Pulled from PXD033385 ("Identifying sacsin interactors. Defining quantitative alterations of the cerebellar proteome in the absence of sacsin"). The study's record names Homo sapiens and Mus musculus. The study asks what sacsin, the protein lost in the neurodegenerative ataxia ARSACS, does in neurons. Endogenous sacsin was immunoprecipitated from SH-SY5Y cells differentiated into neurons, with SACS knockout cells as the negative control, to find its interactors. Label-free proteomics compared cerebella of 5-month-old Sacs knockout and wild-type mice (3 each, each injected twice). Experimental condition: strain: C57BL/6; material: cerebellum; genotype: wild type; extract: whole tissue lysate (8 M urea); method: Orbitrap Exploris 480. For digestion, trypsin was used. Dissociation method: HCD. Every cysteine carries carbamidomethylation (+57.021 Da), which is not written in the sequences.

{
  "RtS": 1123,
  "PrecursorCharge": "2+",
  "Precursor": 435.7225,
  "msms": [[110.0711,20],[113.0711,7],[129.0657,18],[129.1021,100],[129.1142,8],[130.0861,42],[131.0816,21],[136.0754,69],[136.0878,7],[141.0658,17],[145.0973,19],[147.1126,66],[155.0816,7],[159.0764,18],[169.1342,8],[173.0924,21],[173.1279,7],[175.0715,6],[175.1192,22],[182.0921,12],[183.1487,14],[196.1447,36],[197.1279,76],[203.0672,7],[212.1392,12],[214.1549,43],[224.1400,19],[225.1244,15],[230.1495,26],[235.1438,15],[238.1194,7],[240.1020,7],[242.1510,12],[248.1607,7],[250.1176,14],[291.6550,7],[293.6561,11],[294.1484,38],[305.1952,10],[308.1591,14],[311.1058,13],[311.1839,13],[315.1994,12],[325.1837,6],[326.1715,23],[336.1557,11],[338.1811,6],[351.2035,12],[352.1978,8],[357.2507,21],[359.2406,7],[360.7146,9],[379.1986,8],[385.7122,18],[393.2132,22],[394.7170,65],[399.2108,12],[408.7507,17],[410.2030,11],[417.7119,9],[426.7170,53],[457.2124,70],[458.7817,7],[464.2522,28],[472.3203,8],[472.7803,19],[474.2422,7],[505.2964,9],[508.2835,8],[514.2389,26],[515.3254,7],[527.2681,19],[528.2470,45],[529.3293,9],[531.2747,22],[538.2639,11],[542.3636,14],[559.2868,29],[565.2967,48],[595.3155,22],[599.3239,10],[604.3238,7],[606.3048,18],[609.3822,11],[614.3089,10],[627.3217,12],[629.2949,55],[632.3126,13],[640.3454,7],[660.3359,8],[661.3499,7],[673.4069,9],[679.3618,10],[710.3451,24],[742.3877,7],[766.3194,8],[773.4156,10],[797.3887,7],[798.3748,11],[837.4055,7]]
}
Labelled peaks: 147.1126 y1, 294.1484 y2, 457.2124 y3, 528.2470 y4, 629.2949 y5, 742.3877 y6, 242.1510 b2, 129.1021 y1-H2O, 130.0861 y1-NH3, 230.1495 y2-CH4SO, 393.2132 y3-CH4SO, 464.2522 y4-CH4SO, 565.2967 y5-CH4SO, 224.1400 b2-H2O, 225.1244 b2-NH3, 325.1837 b3-H2O, 326.1715 b3-NH3, 559.2868 b5-H2O, 660.3359 b6-CH4SO, 214.1549 a2, 315.1994 a3, 426.7170 prec-H2O²⁺, 336.1557 int TAY, 136.0754 Imm-Y
Top candidate: QLTAYM(+15.99)K
Conf.: 99%